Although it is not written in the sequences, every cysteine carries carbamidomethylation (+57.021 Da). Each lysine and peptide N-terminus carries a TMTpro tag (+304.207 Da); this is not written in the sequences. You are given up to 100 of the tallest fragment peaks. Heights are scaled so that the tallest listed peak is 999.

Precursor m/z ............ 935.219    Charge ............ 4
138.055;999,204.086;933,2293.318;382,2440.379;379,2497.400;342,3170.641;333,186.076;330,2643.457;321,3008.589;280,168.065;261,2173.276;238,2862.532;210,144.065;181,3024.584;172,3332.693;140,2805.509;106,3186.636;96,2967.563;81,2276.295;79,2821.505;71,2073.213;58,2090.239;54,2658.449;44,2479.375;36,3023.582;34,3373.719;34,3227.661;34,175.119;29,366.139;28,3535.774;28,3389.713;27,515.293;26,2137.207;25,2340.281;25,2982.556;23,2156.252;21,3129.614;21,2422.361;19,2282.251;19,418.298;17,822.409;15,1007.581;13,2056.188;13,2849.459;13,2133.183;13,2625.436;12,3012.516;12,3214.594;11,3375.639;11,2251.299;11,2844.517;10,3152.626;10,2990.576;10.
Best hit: not identified
Observed mass: 3736.847 Da

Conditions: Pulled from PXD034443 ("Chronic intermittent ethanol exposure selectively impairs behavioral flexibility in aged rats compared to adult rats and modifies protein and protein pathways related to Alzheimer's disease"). organism=Rattus norvegicus. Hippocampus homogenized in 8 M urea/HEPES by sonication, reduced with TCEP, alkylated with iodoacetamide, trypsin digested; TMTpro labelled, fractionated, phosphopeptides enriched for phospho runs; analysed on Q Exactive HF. Sample details: material: hippocampus; time: aged (70 weeks old at start); tmt mix: ethanol gavage and water gavage rats; fraction: 5. The protease here was trypsin. The instrument used was Q Exactive HF.